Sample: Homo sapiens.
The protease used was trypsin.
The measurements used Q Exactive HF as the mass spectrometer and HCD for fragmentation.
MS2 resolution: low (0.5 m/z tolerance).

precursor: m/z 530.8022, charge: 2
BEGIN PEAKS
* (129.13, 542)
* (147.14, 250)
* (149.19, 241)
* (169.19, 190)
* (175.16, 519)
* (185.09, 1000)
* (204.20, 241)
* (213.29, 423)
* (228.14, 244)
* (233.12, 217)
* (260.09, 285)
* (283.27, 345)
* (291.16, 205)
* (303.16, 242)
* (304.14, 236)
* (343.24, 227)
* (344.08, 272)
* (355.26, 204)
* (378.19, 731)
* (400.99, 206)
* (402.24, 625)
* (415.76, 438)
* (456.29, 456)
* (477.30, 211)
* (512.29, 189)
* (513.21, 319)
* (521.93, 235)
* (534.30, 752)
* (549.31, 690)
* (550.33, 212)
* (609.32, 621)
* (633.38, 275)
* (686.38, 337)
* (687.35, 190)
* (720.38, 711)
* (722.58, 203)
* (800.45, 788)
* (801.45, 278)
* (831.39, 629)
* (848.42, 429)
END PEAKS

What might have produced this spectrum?
IVQSVGVSSGK (prob. 99%)

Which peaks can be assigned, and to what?
129.13 y1-H2O | 147.14 y1 | 185.09 a2 | 204.20 y2 | 213.29 b2 | 291.16 y3 | 378.19 y4 | 477.30 y5 | 521.93 p-H2O²⁺ | 534.30 y6 | 633.38 y7 | 720.38 y8 | 848.42 y9

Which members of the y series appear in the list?
y1, y2, y3, y4, y5, y6, y7, y8 and y9.

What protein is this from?
Apoptosis-inducing factor 1, mitochondrial (AIFM1, O95831), residues 368 to 378.